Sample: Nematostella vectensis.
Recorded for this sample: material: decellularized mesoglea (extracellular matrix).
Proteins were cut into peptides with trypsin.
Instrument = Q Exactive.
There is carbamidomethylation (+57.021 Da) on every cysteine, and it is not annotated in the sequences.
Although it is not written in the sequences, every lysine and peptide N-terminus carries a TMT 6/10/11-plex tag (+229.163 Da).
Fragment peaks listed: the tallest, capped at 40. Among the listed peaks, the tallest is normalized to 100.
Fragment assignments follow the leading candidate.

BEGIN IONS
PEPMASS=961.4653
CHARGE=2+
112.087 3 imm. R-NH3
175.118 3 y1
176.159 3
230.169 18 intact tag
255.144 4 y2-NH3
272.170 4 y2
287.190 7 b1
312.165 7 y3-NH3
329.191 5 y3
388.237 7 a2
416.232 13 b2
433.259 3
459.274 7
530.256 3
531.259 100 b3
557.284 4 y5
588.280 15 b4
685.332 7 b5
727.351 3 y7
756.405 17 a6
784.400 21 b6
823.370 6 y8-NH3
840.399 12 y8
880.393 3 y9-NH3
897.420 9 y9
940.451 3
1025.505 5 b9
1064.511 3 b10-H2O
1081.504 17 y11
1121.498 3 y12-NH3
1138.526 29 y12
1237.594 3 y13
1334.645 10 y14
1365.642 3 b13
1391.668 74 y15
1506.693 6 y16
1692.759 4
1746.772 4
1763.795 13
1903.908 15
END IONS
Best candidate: GEDGPVGPSGP(+15.99)P(+15.99)GPMGPR
P(correct): 0.75
Other contenders: nothing close